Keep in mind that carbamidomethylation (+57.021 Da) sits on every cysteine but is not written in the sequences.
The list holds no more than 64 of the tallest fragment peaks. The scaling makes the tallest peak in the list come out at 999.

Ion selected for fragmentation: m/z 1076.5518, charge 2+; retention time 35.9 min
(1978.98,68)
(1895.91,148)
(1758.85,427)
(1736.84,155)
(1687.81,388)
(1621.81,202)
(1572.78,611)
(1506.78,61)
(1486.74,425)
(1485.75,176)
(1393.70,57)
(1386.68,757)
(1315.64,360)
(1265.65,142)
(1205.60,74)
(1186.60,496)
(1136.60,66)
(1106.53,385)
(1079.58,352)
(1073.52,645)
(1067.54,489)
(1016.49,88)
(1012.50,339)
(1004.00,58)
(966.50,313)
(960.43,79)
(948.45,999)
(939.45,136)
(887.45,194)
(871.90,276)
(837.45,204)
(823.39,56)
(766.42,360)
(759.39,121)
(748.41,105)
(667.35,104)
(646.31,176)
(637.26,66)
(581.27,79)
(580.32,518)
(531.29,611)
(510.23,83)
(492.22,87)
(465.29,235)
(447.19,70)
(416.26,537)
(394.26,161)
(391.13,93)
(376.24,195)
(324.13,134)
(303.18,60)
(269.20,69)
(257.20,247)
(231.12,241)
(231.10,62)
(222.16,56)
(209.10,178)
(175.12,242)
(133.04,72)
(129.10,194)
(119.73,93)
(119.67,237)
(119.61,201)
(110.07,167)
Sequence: KKHADSVAELGEQIDN(+0.98)LQR, probability 99%
Mods: deamidation on N16
Share of listed intensity explained: 80%
Cleavages seen: 18 of 18
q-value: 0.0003
Precursor neutral mass: 2151.089 Da
Ions assigned:
175.12: y1
303.18: y2
416.26: y3
531.29: y4
646.31: y5
759.39: y6
887.45: y7
1016.49: y8
1073.52: y9
1186.60: y10
1315.64: y11
1386.68: y12
1485.75: y13
1572.78: y14
1687.81: y15
1758.85: y16
1895.91: y17
948.45: y17^2
1012.50: y18^2
257.20: b2
394.26: b3
465.29: b4
580.32: b5
667.35: b6
766.42: b7
837.45: b8
966.50: b9
1079.58: b10
1136.60: b11
1265.65: b12
1393.70: b13
1506.78: b14
1621.81: b15
1736.84: b16
939.45: y17-18^2
1004.00: y18-17^2
376.24: b3-18
748.41: b7-18
1067.54: prec-18^2
209.10: internal-HA
324.13: internal-HAD
110.07: imm H

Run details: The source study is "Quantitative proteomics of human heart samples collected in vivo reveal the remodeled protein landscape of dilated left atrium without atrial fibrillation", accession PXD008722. Origin (species): Homo sapiens. The sample: material: right atrium biopsy; clinical group: mitral valve regurgitation; fraction: 12. Cleavage enzyme: trypsin. Instrument and fragmentation method: Q Exactive, HCD.